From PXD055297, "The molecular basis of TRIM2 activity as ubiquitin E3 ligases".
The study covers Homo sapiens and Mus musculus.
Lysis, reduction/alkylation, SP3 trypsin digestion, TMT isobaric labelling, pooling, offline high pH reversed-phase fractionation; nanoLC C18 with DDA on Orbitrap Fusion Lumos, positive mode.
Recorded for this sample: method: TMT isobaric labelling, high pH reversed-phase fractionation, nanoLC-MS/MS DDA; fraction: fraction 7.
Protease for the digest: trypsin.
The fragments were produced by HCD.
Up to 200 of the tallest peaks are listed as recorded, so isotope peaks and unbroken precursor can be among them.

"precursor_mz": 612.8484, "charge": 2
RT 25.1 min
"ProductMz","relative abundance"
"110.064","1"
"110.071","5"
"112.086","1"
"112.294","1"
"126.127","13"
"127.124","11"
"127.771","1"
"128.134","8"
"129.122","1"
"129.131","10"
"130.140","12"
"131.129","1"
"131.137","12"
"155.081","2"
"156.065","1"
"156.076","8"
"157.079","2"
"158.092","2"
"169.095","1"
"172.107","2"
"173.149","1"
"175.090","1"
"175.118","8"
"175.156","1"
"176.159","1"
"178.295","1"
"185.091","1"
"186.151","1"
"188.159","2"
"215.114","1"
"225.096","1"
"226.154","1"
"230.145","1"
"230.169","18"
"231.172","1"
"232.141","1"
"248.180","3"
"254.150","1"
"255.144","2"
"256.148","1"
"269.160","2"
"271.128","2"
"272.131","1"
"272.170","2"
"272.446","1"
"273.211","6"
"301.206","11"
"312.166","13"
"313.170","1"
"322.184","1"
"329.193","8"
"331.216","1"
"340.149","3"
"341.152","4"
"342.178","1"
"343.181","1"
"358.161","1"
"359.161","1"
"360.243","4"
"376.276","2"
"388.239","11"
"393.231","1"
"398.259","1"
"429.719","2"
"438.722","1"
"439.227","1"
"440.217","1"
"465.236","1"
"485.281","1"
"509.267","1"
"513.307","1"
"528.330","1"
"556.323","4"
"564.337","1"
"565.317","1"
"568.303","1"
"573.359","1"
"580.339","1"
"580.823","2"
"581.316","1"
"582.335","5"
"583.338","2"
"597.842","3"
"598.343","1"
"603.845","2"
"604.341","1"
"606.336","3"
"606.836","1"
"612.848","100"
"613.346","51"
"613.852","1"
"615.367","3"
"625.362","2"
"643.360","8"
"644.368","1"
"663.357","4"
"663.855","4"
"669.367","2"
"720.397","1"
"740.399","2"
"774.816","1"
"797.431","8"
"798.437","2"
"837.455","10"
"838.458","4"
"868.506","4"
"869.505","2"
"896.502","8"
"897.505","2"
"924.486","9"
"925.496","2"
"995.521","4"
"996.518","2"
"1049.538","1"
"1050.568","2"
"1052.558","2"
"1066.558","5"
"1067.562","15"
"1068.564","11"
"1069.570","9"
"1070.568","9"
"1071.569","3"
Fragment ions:
y(1)	175.118
y(2)	232.141
y(3)	329.193
y(5)	485.281
y(6)	582.335
y(7)	669.367
y(8)	740.399
y(9)	837.455
y(10)	924.486
b(1)	301.206
b(2)	388.239
b(4)	556.323
b(5)	643.360
b(7)	797.431
b(8)	896.502
b(10)	1050.568
y(1)-NH3	158.092
y(2)-NH3	215.114
y(3)-NH3	312.166
a(1)	273.211
a(2)	360.243
a(4)	528.330
a(5)	615.367
a(8)	868.506
parent-H2O++	603.845
parent++	612.848
int(PG)	155.081
int(PA)	169.095
int(SP)	185.091
int(PGV)	254.150
int(PASPGV)	509.267
imm(R-NH3)	112.086
whole tag	230.169
reporter	126.127
reporter	127.124
reporter	128.134
reporter	129.131
reporter	130.140
reporter	131.137
whole tag isotope	231.172
y(3)-NH3 isotope	313.170
y(6) isotope	583.338
parent++ isotope	613.346
parent++ 2nd isotope	613.852
b(5) isotope	644.368
b(7) isotope	798.437
y(9) isotope	838.458
a(8) isotope	869.505
b(8) isotope	897.505
y(10) isotope	925.496
Plausible peptides:
1. (+229.16)-ASPASPGVPGR	high
PTMs: a TMT 6/10/11-plex tag on the N-terminus | Chemical formula: C50[13C]4H90N15[15N]O16 | Calculated monoisotopic mass: 1223.6825 Da | Mass error: -0.2 ppm | Matched intensity: 71% | Bond coverage: 10 of 10 | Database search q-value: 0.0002 | Organism: Mus musculus | Order not shown by the fragments: none